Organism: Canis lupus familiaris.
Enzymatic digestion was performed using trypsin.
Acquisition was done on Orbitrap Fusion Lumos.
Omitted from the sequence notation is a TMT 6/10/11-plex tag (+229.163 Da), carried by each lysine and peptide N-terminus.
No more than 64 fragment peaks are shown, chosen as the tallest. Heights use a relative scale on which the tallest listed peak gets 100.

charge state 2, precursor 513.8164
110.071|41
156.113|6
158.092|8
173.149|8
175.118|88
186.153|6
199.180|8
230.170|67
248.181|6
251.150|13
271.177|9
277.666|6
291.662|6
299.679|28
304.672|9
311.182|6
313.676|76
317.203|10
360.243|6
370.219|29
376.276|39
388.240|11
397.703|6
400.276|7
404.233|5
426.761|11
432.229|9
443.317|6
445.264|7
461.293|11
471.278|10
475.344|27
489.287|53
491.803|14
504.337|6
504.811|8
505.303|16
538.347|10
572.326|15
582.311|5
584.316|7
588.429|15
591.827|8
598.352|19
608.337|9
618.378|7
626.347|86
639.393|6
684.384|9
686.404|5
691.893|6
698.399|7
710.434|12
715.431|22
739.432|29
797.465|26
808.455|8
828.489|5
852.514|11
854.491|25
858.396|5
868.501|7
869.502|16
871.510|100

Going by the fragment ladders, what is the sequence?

For the precursor at m/z 513.8164 in charge state 2+, the neutral mass is 1025.618 Da.

y ions: C-terminus first, starting mass water plus a proton (19.018):
y1 175.118: +156.100 = R
y ion 538.347: +363.229 = a gap of unknown composition
y ion 639.393: +101.046 = T
y ion 710.434: +71.041 = A
Last y -> MH+ (whole peptide): 316.19 = S with the terminal +229.16

Take a proton (1.007) as the start and read the b series from the N-terminus:
b1 317.203: +316.196 = S with the terminal +229.16
b2 388.240: +71.037 = A
b3 489.287: +101.047 = T
b4 626.347: +137.060 = H
b5 739.432: +113.085 = L/I
b6 852.514: +113.082 = L/I
Step from the last b ion to MH+ less water: 156.10 = R

With a calculated mass of 1025.618 Da, SATHLLR is the matched peptide. The ladders do not distinguish L from I.

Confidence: near certain
Ion assignments: y1 (175.118); y4 (538.347); y5 (639.393); y6 (710.434); b1 (317.203); b2 (388.240); b3 (489.287); b4 (626.347); b4^2+ (313.676); b5 (739.432); b5^2+ (370.219); b6 (852.514); b6^2+ (426.761); y1-17 (158.092); y2-17 (271.177); b3-18 (471.278); b4-18 (608.337); b4-18^2+ (304.672); a2 (360.243); a3 (461.293); a4 (598.352); parent-18^2+ (504.811); parent-17^2+ (505.303); internal-HL (251.150); immonium H (110.071); whole tag (230.170)